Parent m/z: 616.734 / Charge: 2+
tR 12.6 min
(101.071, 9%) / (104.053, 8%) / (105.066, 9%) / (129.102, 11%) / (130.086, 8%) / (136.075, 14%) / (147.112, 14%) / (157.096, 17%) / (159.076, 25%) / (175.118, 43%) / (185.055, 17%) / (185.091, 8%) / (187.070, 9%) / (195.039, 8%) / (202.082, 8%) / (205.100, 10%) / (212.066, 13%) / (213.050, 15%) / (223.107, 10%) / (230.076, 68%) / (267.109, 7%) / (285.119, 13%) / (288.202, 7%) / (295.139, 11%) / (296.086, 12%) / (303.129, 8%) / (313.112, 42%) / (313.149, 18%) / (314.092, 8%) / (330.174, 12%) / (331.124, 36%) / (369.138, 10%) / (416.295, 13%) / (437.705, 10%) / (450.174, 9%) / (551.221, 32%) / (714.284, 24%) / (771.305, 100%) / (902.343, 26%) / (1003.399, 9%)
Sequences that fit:
#1 DNTMGYTC[+57.0215]DR, probability 0.99
Theoretical neutral mass: 1231.4598 Da
Matched intensity: 62%
Neutral mass: 1231.453 Da
Stretches of unproven order: D1-N2, C8-D9
What each peak is: imm(M) (104.053), imm(Y) (136.075), y1 (175.118), a2 (202.082), b2-H2O (212.066), b2-NH3 (213.050), b2 (230.076), a3 (303.129), b3-H2O (313.112), b3 (331.124), y3 (450.174), y4 (551.221), y5 (714.284), y6 (771.305), y7 (902.343), y8 (1003.399)

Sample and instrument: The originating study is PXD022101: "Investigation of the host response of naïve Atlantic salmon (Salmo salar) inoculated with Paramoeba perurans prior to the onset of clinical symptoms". The sample was prepared from Salmo salar. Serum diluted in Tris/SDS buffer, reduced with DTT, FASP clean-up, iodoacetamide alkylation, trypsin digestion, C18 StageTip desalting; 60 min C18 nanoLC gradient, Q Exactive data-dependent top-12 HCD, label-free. Sample details: material: blood serum. The proteins underwent trypsin digestion. The instrument was Q Exactive, and the fragmentation method was HCD.